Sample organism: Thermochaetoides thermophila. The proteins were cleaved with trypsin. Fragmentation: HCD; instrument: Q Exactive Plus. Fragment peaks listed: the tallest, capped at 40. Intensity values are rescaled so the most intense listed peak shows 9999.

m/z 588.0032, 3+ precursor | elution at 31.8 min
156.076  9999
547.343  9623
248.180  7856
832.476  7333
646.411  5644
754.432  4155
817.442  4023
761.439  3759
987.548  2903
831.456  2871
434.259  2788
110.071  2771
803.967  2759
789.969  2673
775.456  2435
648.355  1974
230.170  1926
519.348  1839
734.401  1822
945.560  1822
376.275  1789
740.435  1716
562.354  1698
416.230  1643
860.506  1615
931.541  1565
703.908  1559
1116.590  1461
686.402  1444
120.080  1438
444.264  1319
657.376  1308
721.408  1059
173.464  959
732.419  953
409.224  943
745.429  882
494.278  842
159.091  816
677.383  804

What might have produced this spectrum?
[TMT6plex]-VN[Deamidated]GFLVAPGDWK[TMT6plex], 98%

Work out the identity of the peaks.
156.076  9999 none
547.343  9623 none
248.180  7856 none
832.476  7333 none
646.411  5644 none
754.432  4155 none
817.442  4023 none
761.439  3759 b5
987.548  2903 none
831.456  2871 y5
434.259  2788 none
110.071  2771 none
803.967  2759 none
789.969  2673 none
775.456  2435 none
648.355  1974 b4
230.170  1926 whole tag
519.348  1839 none
734.401  1822 y4
945.560  1822 none
376.275  1789 y1
740.435  1716 none
562.354  1698 y2
416.230  1643 y5 2+
860.506  1615 b6
931.541  1565 b7
703.908  1559 none
1116.590  1461 none
686.402  1444 none
120.080  1438 imm. F
444.264  1319 b2
657.376  1308 none
721.408  1059 none
173.464  959 none
732.419  953 none
409.224  943 none
745.429  882 none
494.278  842 none
159.091  816 imm. W
677.383  804 y3

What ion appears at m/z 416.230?
The ion observed at m/z 416.230 is y5 2+. It represents the last 5 residues (PGDWK), charge 2+.